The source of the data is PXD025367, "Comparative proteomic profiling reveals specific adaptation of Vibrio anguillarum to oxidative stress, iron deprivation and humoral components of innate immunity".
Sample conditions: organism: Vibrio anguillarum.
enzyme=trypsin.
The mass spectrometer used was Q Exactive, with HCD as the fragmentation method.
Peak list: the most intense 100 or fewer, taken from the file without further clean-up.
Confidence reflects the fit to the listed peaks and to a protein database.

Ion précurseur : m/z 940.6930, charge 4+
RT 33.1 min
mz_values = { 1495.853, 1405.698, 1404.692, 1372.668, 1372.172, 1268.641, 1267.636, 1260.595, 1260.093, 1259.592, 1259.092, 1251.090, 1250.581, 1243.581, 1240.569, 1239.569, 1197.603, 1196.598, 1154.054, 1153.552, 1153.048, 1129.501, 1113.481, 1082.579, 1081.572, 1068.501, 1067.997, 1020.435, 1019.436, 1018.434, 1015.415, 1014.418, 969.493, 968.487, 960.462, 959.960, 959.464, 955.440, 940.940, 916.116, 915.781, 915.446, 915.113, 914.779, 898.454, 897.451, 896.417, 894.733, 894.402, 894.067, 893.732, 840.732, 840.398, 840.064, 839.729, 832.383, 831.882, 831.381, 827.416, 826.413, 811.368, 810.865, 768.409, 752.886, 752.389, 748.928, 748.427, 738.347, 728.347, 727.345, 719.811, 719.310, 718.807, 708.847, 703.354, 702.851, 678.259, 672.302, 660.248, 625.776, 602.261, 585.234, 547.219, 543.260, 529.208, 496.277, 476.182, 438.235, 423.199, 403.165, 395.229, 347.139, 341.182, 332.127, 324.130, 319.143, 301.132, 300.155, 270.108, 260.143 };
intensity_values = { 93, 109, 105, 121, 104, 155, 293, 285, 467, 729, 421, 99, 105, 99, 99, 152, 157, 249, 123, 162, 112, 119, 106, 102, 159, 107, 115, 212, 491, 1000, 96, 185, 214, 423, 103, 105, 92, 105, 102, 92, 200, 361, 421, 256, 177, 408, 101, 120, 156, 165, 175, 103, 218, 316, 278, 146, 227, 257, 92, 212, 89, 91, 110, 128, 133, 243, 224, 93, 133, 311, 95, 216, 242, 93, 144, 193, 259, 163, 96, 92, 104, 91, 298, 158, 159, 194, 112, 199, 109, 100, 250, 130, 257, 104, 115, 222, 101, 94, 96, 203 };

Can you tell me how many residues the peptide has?
Length: 35 residues.

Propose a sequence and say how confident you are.
1. GSCVEAMKPDPKPDGLSEHYDVHADIAAVCQTFTK: 99%

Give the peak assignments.
b10 1018.43, y23++ iso1 1259.59, b10 iso1 1019.44, y23++ iso2 1260.09, y9 968.49, y25+++ iso1 915.11, y23++ 1259.09, y8 897.45, y25+++ iso2 915.45, y23+++ iso1 840.06, y6 727.35, b6 547.22, y12 1267.64, y23++ iso3 1260.60, y23+++ 839.73, b7 678.26, internal KPD 341.18, y25+++ 914.78, y3 395.23, y11 1196.60, a4 319.14, y23+++ iso2 840.40, y9 iso1 969.49, y7 826.41, b10 iso2 1020.44, internal MK 260.14, y25+++ iso3 915.78, internal KPDP 438.24, y4 496.28, y13++ 702.85, y8 iso1 898.45, b25+++ 893.73, b25+++ iso1 894.07, y21++ iso1 1153.55, b6-H2O 529.21, y10 1081.57, y11 iso1 1197.60, b25+++ iso2 894.40, y12 iso1 1268.64, y13++ iso1 703.35, y14++ 752.39, y6 iso1 728.35, b4 347.14, y14++ iso1 752.89, y21++ iso2 1154.05, b25+++ iso3 894.73, internal HAD 324.13, y19++ 1068.00, b5 476.18, y21++ 1153.05, y13 iso1 1405.70, internal DVHA 423.20, y19++ iso1 1068.50, y13 1404.69, internal CVE 332.13, y23+++ iso3 840.73, y10 iso1 1082.58, internal HY 301.13, internal CVEA 403.17, b12 1243.58, b7-H2O 660.25, internal PDG 270.11, internal VEA 300.16, y7 iso1 827.42

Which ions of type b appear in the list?
b4, b5, b6, b7, b10, b12 and b25.